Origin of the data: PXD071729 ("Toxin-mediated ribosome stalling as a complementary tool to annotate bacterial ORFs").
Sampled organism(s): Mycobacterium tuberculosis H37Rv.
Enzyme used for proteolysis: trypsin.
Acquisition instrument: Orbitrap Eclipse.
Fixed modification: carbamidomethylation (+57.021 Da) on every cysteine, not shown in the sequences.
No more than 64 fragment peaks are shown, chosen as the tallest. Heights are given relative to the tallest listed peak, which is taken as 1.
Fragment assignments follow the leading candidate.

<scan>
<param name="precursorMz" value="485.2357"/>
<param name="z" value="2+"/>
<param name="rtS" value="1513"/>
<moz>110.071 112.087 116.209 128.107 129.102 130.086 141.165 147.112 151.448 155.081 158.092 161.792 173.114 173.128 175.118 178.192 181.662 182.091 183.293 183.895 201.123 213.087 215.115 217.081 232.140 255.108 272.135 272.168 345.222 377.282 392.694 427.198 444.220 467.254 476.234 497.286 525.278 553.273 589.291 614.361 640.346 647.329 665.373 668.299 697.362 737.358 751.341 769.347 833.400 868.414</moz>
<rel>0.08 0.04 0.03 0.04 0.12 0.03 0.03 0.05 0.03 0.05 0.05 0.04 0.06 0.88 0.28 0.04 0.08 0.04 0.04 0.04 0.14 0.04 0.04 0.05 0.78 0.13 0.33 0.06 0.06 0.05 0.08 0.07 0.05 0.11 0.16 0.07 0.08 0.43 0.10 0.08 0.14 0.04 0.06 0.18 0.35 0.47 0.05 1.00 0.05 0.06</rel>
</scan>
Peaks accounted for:
175.118  y1
553.273  y4
668.299  y5
769.347  y6
868.414  y7
201.123  b2
158.092  y1-17
751.341  y6-18
173.128  a2
476.234  parent-18^2
217.081  internal-TD
112.087  imm R-17
Candidate peptides:
* TVTDSQYR: 99%
Mods: none; Chemical formula: C40H64N12O16; Calculated monoisotopic mass: 968.4563 Da; Share of listed intensity explained: 45%; Backbone bonds with an ion: 5 of 7; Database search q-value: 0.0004; Protein: Phosphoheptose isomerase (gmhA, A0A655A2W9)
Likely co-fragmented peptide: RDPGVPDGR, charge 2, m/z 484.75; its peaks: y2 232.140, b2 272.135, y4 444.220, b5 525.278, y7 697.362, b7 737.358